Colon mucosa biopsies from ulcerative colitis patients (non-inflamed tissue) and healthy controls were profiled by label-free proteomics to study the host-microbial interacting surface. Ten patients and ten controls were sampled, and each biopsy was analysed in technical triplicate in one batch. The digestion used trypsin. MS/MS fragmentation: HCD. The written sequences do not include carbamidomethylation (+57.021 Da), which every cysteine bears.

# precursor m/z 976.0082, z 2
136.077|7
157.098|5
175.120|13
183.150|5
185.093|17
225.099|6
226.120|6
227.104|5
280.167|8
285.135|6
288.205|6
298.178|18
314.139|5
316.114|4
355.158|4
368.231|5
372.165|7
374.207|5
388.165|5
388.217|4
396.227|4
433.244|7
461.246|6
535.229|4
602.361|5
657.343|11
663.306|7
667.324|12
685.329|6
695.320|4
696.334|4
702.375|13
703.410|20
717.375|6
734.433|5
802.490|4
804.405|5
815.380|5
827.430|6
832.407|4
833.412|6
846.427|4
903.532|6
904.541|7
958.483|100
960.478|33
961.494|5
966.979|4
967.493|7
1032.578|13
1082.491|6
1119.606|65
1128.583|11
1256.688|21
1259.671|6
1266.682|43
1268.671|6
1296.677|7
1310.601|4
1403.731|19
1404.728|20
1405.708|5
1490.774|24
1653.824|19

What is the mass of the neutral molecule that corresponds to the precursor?
Neutral mass: 1950.002 Da; formula: (m/z − 1.00728) × 2.

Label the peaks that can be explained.
y1 175.12; y2 288.21; y6 602.36; y7 703.41; y8 802.49; y9 903.53; y10 1032.58; y11 1119.61; y12 1266.68; y13 1403.73; y13^2+ 702.38; y14 1490.77; y15 1653.82; y15^2+ 827.43; b2 185.09; b3 298.18; b4 461.25; b6 685.33; b7 832.41; b3-H2O 280.17; b6-H2O 667.32; a2 157.10; a4 433.24; a6 657.34; a7 804.41; prec-H2O^2+ 966.98; prec-NH3^2+ 967.49; int. SH 225.10; int. HF 285.14; int. PIY 374.21; int. YSH 388.17; int. YSHF 535.23; Imm-Y 136.08; y9 iso1 904.54; y13 iso1 1404.73

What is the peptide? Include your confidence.
SPIYSHFSETVTGASVIR
How sure: confident, 99%

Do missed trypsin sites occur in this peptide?
No.

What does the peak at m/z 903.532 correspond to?
The peak at m/z 903.532 comes from y9, that is, the last 9 residues (TVTGASVIR), charge 1+.

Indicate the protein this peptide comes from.
ATP-binding cassette sub-family C member 3 (ABCC3, O15438), residues 1145 to 1162.